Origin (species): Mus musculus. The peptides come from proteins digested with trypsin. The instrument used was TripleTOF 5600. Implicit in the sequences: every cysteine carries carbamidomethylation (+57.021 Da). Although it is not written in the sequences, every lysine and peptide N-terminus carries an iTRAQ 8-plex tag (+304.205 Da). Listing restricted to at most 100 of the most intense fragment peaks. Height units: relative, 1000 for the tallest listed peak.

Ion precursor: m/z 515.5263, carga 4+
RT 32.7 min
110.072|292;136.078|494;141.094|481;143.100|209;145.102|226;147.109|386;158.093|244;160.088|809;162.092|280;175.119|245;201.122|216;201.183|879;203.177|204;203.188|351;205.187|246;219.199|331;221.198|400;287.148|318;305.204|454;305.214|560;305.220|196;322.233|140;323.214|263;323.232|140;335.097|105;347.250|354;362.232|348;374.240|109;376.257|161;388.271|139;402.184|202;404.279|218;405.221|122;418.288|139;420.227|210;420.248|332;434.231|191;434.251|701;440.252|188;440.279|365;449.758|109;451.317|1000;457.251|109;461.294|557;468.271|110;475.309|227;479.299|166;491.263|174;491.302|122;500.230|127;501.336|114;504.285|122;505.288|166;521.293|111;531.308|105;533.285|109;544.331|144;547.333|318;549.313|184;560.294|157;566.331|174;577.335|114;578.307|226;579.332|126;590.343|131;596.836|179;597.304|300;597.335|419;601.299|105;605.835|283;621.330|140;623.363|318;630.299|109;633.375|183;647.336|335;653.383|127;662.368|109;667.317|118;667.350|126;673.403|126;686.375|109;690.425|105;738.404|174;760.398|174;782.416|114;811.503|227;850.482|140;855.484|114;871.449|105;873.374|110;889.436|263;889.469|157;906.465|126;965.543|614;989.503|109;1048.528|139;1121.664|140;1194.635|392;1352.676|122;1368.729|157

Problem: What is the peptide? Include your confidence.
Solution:
  EIFRDLDQDGDK, 99%

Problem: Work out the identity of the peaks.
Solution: 305.214 -> cleaved tag; 434.251 -> b1; 451.317 -> y1; 531.308 -> b6-NH3 2+; 547.333 -> b2; 549.313 -> y2-NH3; 597.335 -> b7 2+; 623.363 -> y3; 738.404 -> y4; 965.543 -> b5